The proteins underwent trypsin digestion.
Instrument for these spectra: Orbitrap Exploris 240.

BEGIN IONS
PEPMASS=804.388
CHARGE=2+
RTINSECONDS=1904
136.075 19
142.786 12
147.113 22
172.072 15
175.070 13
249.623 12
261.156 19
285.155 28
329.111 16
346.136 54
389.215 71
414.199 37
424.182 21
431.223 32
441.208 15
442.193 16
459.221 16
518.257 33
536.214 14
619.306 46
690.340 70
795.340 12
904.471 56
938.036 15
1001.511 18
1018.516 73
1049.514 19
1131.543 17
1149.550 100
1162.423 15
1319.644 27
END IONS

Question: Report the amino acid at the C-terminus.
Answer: K = lysine.

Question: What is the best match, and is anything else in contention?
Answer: SSNGLMNTLATEGANK (prob. 0.99)

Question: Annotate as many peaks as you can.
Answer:
147.113  y1+
172.072  internal-NG
175.070  b2+
261.156  y2+
285.155  internal-NGL
329.111  b4-NH3+
346.136  b4+
389.215  y4+
431.223  a5+
441.208  b5-H2O+
442.193  b5-NH3+
459.221  b5+
518.257  y5+
619.306  y6+
690.340  y7+
904.471  y9+
1018.516  y10+
1131.543  y11-H2O+
1149.550  y11+
1319.644  y13+

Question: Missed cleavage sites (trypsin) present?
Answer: No.

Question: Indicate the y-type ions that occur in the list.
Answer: y1, y2, y4, y5, y6, y7, y9, y10, y11 and y13.